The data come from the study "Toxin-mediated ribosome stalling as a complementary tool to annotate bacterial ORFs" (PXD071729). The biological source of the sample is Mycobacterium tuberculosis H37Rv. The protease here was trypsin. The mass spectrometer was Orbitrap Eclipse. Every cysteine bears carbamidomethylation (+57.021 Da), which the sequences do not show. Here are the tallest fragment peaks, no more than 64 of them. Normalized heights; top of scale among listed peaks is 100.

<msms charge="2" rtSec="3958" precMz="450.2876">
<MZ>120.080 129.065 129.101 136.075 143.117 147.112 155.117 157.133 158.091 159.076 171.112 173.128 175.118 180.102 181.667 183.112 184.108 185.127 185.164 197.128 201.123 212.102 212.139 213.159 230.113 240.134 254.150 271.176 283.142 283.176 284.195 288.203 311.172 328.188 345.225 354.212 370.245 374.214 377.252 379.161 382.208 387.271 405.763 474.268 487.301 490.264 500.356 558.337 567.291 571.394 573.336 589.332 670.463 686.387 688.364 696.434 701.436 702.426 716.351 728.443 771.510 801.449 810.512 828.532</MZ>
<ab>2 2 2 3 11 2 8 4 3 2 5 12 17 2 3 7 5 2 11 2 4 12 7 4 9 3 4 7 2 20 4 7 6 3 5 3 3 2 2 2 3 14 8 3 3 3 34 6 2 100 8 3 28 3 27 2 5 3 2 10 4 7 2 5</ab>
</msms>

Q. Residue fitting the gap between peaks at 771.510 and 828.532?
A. Here the gap is 57.022, a match for glycine (G) with its residue mass of 57.021.

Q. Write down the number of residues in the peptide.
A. Residue count: 9.

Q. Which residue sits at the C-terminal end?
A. Arginine (R)

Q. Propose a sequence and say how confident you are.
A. AGTVALVIR [confident]

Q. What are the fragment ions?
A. 129.065 is b2, 157.133 is int. AL-CO, 158.091 is y1-NH3, 159.076 is int. GT, 173.128 is int. TV-CO, 175.118 is y1, 183.112 is int. TV-H2O, 185.127 is int. AL, 185.164 is int. LV-CO, 201.123 is int. TV, 212.102 is b3-H2O, 213.159 is int. LV, 230.113 is b3, 271.176 is y2-NH3, 284.195 is int. VAL, 288.203 is y2, 311.172 is b4-H2O, 370.245 is y3-NH3, 377.252 is y7-H2O 2+, 382.208 is b5-H2O, 387.271 is y3, 405.763 is y8-H2O 2+, 500.356 is y4, 571.394 is y5, 670.463 is y6, 771.510 is y7, 810.512 is y8-H2O, 828.532 is y8
Probably mixed in: GIGLAIAQR, 2+, precursor 449.78. Ions: 171.112 is b2, 374.214 is y3, 487.301 is y4, 558.337 is y5, 728.443 is y7